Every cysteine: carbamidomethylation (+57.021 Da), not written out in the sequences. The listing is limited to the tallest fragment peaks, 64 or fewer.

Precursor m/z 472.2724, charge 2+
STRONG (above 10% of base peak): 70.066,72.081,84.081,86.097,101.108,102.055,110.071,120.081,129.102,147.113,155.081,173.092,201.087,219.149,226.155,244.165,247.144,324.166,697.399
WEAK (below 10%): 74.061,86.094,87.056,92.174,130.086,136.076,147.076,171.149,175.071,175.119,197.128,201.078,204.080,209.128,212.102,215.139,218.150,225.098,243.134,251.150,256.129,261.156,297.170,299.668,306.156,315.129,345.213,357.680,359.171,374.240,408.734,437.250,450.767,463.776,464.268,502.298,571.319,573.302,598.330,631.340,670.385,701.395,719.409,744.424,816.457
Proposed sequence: FVVSHINK
Confidence: near certain, 99%
Modifications: none | Error: +1.6 ppm | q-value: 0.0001 | Taxon: Aliivibrio salmonicida | Precursor neutral mass: 942.530 Da | Stretches of unproven order: F1-V2, S4-H5
Peak annotations:
72.081: imm V
84.081: imm K-NH3
86.097: imm L/I
87.056: imm N
101.108: imm K
110.071: imm H
120.081: imm F
129.102: y1-H2O
130.086: y1-NH3
147.113: y1
219.149: a2
225.098: int. SH
247.144: b2
251.150: int. HI
261.156: y2
299.668: y5++
306.156: int. VSH-H2O
324.166: int. VSH
374.240: y3
437.250: int. VSHI
598.330: y5
697.399: y6

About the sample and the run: The sample derives from Aliivibrio salmonicida LFI1238. Sample conditions: strain: LFI1238; medium: minimal medium with 1% beta-chitin as sole carbon source; time: mid-exponential phase. Digestion enzyme: trypsin. Instrument used: Q Exactive. Fragmentation used: HCD.